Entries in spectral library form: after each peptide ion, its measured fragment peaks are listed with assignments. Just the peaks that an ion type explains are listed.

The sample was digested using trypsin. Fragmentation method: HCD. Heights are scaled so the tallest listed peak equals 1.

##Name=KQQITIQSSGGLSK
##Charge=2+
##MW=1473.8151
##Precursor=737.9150
m=216.1342 h=0.149 [y2-H2O+]
m=234.1452 h=0.552 [y2+]
m=239.1504 h=0.345 [b2-H2O+]
m=240.1333 h=0.347 [b2-NH3+]
m=242.1498 h=0.169 [internal QI]
m=257.1254 h=0.137 [internal QQ]
m=257.1601 h=0.320 [b2+]
m=367.2057 h=0.269 [b3-H2O+]
m=368.1924 h=0.150 [b3-NH3+]
m=385.2197 h=0.227 [b3+]
m=461.2712 h=0.244 [y5+]
m=548.3074 h=0.364 [y6+]
m=635.3376 h=0.667 [y7+]
m=664.8721 h=0.284 [b13++]
m=712.4461 h=0.159 [b6+]
m=729.4037 h=0.372 [parent-NH3++]
m=745.3812 h=0.154 [y8-H2O+]
m=746.3722 h=0.298 [y8-NH3+]
m=763.3967 h=0.386 [y8+]
m=876.4763 h=0.489 [y9+]
m=977.5227 h=1.000 [y10+]
m=1090.6067 h=0.683 [y11+]
m=1128.6060 h=0.209 [b11+]
m=1201.6499 h=0.367 [y12-NH3+]
m=1218.6744 h=0.766 [y12+]
m=1346.7402 h=0.261 [y13+]
Match probability: 0.99

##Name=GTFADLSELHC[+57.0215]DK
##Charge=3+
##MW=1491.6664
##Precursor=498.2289
m=159.0760 h=0.503 [b2+]
m=262.1393 h=0.175 [y2+]
m=280.1174 h=0.066 [y4++]
m=288.1349 h=0.166 [b3-H2O+]
m=320.1627 h=0.086 [internal TFA]
m=336.6577 h=0.079 [y5++]
m=422.1698 h=0.450 [y3+]
m=444.6969 h=0.322 [y7++]
m=467.2255 h=0.208 [internal SELH]
m=501.2388 h=0.326 [y8++]
m=559.2269 h=0.498 [y4+]
m=587.2822 h=0.151 [b6-H2O+]
m=672.3094 h=0.360 [y5+]
m=801.3564 h=0.215 [y6+]
m=888.3837 h=1.000 [y7+]
m=1001.4745 h=0.166 [y8+]
Match probability: 0.99